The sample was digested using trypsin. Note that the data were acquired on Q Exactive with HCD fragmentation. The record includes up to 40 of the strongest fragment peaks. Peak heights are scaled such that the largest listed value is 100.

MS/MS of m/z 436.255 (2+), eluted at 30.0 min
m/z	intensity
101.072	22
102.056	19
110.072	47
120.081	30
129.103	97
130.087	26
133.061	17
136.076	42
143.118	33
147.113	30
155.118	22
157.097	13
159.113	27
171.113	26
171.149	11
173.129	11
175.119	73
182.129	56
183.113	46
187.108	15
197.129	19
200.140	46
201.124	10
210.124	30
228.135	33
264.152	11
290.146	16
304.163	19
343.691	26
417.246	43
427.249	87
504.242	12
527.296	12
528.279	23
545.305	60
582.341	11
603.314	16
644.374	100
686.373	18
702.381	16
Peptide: QVVQIER (prob. 99%)
Modifications: none | Monoisotopic mass: 870.4923 Da | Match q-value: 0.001
What each peak is: 101.072: a1; 102.056: imm E; 175.119: y1; 200.140: a2; 210.124: b2-18; 228.135: b2; 264.152: y4-18^2; 304.163: y2; 417.246: y3; 427.249: precursor-18^2; 527.296: y4-18; 528.279: y4-17; 545.305: y4; 644.374: y5